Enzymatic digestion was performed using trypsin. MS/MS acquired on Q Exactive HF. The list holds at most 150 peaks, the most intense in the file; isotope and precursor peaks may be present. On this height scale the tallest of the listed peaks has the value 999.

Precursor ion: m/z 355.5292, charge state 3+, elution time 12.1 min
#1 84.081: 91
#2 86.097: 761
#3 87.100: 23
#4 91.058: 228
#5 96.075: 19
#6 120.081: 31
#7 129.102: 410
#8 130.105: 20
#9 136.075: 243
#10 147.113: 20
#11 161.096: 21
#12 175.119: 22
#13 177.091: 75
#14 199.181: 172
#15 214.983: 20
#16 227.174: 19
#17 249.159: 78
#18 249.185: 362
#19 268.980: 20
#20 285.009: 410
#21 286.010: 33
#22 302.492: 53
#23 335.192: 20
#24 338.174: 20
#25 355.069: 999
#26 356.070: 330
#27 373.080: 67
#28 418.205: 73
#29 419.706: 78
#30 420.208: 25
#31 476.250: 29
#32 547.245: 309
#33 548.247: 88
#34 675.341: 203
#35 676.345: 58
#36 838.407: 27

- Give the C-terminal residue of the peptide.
  Arginine, written R.

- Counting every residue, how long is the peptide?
  The peptide has 8 residues.

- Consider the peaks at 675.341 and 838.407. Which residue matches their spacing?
  A difference of 163.066 is observed; it matches tyrosine (Y), residue mass 163.063.

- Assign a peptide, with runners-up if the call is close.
  IIYKENER
Estimated probability: 0.99
Other contenders: none in contention

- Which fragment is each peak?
  imm. K-NH3	84.081
imm. L/I	86.097
imm. L/I isotope	87.100
imm. Y	136.075
y1	175.119
a2	199.181
b2	227.174
y5 2+	338.174
y3	418.205
y6 2+	419.706
y6 2+ isotope	420.208
y7 2+	476.250
y4	547.245
y4 isotope	548.247
y5	675.341
y5 isotope	676.345
y6	838.407

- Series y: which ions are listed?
  y1, y3, y4, y5, y6 and y7.

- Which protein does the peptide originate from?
  Complement factor H (CFH, P08603), residues 225 to 232.

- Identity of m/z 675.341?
  The signal at m/z 675.341 corresponds to y5, namely the last 5 residues (KENER), charge 1+.

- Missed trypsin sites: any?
  After K4; 1 in total.